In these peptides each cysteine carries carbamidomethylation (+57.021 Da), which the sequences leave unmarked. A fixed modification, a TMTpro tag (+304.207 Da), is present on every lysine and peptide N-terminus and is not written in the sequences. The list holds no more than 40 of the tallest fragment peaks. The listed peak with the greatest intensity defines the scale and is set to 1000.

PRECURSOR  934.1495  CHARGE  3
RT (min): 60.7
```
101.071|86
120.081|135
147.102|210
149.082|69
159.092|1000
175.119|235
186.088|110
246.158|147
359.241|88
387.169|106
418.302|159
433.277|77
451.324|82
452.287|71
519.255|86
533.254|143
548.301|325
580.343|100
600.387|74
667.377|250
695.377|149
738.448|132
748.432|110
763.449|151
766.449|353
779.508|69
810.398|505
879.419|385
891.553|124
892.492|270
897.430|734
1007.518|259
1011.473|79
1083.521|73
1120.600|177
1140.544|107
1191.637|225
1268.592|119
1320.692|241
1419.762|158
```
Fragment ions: {"y1": 175.119, "y2": 246.158, "y3": 359.241, "y5": 600.387, "y6": 763.449, "y7": 892.492, "y8": 1007.518, "y9": 1120.600, "y10": 1191.637, "y11": 1320.692, "y12": 1419.762, "b2": 433.277, "b3": 548.301, "b4": 695.377, "b5": 810.398, "b6": 897.430, "b7": 1083.521, "b8": 1140.544, "b9": 1268.592, "b6-H2O": 879.419, "a4": 667.377, "int GQ": 186.088, "imm Q": 101.071, "imm F": 120.081, "imm W": 159.092}
Sequences that fit: {"GADFDSWGQLVEAIDEYQILAR": "firm, 99%"}
Theoretical neutral mass: 2799.4040 Da
Error: +8.1 ppm
Matched intensity: 76%
Bond coverage: 19 of 21
Neutral mass: 2799.427 Da
Order taken from the database: G1-A2, Q18-I19

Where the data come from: Origin (species): Mus musculus. Sample details: material: medial prefrontal cortex. Protein cleavage by trypsin. Analysis was carried out on Orbitrap Fusion Lumos.